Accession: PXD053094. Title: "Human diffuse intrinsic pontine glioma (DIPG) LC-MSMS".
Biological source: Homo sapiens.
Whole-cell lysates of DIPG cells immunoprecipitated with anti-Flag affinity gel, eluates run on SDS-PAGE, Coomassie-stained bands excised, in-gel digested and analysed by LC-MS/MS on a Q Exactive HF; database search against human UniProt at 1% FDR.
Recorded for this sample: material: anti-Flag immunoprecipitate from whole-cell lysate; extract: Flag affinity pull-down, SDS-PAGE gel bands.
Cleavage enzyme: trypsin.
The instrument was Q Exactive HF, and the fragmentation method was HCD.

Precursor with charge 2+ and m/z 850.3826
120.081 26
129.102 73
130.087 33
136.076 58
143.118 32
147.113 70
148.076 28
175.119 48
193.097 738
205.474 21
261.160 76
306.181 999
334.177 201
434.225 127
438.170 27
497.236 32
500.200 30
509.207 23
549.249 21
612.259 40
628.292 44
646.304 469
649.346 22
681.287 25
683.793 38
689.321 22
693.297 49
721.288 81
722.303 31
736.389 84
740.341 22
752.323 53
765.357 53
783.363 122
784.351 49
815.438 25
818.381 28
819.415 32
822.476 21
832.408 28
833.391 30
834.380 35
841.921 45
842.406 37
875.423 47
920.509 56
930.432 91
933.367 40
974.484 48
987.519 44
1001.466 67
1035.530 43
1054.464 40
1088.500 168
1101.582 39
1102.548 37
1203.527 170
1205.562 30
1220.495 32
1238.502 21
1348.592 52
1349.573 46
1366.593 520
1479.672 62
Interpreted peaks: 306.181 (a2) | 193.097 (a1) | 1366.593 (y12) | 646.304 (y6) | 334.177 (b2) | 1203.527 (y11) | 1088.500 (y10) | 434.225 (y4) | 783.363 (y7) | 930.432 (y8) | 129.102 (y1-H2O) | 147.113 (y1) | 1001.466 (y9) | 1479.672 (y13) | 136.076 (immonium Y) | 765.357 (y7-H2O) | 752.323 (b6-H2O) | 1348.592 (y12-H2O) | 1349.573 (b11-H2O) | 628.292 (y6-H2O) | 1054.464 (b8) | 683.793 (y12^2) | 130.087 (y1-NH3) | 497.236 (b3) | 500.200 (PDTGE internal) | 120.081 (immonium F) | 681.287 (b5-H2O) | 740.341 (y13^2) | 549.249 (y5)
Possible identities: {"(cam)-YIYDSAFHPDTGEK": "leaning"}